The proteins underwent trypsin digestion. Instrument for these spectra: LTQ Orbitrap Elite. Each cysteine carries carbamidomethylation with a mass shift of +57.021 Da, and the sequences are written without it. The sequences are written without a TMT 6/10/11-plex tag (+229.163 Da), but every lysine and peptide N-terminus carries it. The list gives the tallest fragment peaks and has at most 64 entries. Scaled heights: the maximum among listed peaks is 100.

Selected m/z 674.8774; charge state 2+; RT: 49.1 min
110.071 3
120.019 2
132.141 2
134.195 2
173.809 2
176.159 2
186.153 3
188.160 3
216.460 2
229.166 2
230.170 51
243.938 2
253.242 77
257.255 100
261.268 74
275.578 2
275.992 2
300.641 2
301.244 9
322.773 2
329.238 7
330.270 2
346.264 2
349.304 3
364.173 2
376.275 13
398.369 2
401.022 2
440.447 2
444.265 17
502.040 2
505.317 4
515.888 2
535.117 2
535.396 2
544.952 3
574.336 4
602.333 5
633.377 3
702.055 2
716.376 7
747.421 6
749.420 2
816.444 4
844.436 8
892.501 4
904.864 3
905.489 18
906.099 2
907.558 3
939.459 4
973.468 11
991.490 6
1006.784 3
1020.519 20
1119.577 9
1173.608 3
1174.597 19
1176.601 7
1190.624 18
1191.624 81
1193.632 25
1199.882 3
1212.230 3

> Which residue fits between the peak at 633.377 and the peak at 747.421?
Gap: 114.044 | Match: asparagine (N) | Residue mass: 114.043

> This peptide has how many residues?
Peptide length = 8 residues.

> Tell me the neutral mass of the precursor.
1347.740 Da, calculated as (m/z − 1.00728) × 2.

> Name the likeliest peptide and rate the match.
VDGTNQEK
Certainty: firm, 99%
Runners-up: -

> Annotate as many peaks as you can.
230.170 → tag ion
1020.519 → y7
905.489 → y6
444.265 → b2
376.275 → y1
973.468 → b7
301.244 → a1
844.436 → b6
716.376 → b5
329.238 → b1
747.421 → y4
602.333 → b4
505.317 → y2
574.336 → a4
816.444 → a6
633.377 → y3